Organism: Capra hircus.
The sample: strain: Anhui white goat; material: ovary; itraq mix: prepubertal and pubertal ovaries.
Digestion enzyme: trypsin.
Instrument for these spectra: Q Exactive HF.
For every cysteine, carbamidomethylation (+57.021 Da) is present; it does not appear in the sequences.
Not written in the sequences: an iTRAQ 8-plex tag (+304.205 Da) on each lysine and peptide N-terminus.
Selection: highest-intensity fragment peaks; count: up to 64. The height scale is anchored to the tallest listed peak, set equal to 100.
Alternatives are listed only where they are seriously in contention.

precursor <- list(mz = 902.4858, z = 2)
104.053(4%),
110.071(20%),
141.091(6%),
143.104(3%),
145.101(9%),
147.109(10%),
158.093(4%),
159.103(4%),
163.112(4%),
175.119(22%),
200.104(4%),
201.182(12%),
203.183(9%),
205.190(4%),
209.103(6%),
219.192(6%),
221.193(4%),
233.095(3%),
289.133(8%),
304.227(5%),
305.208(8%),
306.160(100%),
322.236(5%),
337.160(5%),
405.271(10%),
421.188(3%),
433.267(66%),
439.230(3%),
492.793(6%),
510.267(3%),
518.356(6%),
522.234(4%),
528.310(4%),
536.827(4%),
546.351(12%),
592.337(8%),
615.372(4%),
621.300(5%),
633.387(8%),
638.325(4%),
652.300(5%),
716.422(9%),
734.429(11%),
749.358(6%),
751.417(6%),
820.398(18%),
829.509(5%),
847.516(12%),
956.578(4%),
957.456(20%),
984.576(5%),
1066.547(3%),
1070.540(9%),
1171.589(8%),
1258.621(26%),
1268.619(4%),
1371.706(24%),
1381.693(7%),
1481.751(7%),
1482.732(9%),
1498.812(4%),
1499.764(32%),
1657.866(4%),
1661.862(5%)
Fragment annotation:
- 175.119: y1+ +R
- 306.160: y2+ +M
- 421.188: y3+ +D
- 522.234: y4+ +T
- 621.300: y5+ +V
- 749.358: y6+ +Q
- 820.398: y7+ +A
- 957.456: y8+ +H
- 1070.540: y9+ +L
- 1171.589: y10+ +T
- 1258.621: y11+ +S
- 1371.706: y12+ +I
- 433.267: b1+ +Q
- 546.351: b2+ +I
- 633.387: b3+ +S
- 734.429: b4+ +T
- 847.516: b5+ +L
- 984.576: b6+ +H
- 492.793: b6++
- 528.310: b7++ +A
- 592.337: b8++ +Q
- 1498.812: b11+ +VTD
- 158.093: y1-NH3+
- 289.133: y2-NH3+
- 615.372: b3-H2O+
- 716.422: b4-H2O+
- 829.509: b5-H2O+
- 405.271: a1+
- 518.356: a2+
- 956.578: a6+
- 200.104: internal AQ
- 209.103: internal HA
- 337.160: internal HAQ
- 439.230: internal STLH
- 104.053: imm M
- 110.071: imm H
Candidate: QISTLHAQVTDMR
Est. probability: 0.99
Modified residues: only the fixed ones
Elemental formula: C69[13C]7H130N23[15N]O24S
Calculated mass: 1802.9616 Da
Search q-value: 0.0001
Observed mass: 1802.957 Da